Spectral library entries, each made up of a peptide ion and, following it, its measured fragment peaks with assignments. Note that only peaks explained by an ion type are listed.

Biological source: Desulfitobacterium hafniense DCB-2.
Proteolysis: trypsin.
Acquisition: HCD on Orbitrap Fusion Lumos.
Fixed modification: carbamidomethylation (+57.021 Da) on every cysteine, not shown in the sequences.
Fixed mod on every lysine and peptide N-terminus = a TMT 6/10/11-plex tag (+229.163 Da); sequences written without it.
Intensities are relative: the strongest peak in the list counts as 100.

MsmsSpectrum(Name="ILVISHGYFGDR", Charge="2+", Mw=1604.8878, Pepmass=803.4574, mzs=np.array([110.072, 175.120, 230.172, 343.256, 456.342, 475.308, 755.530, 938.417, 1051.497, 1263.650]), intensities=np.array([25, 31, 100, 58, 55, 42, 35, 58, 36, 39]), annotation=["imm(H)", "y1", "intact tag", "b1", "b2", "b7²⁺", "b5", "y8", "y9", "y11"])
Confidence in the match: secure

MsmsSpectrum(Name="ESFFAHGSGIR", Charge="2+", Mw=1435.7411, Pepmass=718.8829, mzs=np.array([110.072, 120.082, 175.120, 195.089, 209.104, 230.171, 331.220, 359.216, 446.250, 474.746, 489.281, 503.256, 546.773, 565.320, 566.278, 575.284, 593.319, 609.314, 626.339, 697.379, 712.391, 740.386, 811.424, 991.513, 1078.549]), intensities=np.array([73, 13, 48, 11, 8, 59, 31, 41, 18, 14, 15, 20, 12, 18, 18, 14, 27, 12, 21, 18, 19, 68, 100, 20, 87]), annotation=["imm(H)", "imm(F)", "y1", "int. HG", "int. AH", "intact tag", "a1", "b1", "b2", "b6²⁺", "y5", "b7²⁺", "b8²⁺", "a3", "b9-H2O²⁺", "b9²⁺", "b3", "y6-NH3", "y6", "y7", "a4", "b4", "b5", "y9", "y10"])
Confidence in the match: secure

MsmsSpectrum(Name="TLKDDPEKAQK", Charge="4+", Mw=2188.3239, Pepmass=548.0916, mzs=np.array([230.172, 303.225, 331.220, 376.278, 444.305, 458.800, 466.821, 504.337, 516.314, 575.375, 579.870, 629.363, 637.384, 701.407, 1031.618]), intensities=np.array([33, 2, 5, 8, 2, 8, 5, 5, 100, 6, 54, 2, 3, 3, 6]), annotation=["intact tag", "a1", "b1", "y1", "b2", "b4²⁺", "y4²⁺", "y2", "b5²⁺", "y3", "y6²⁺", "b7²⁺", "y7²⁺", "int. LKDD", "b5"])
Confidence in the match: secure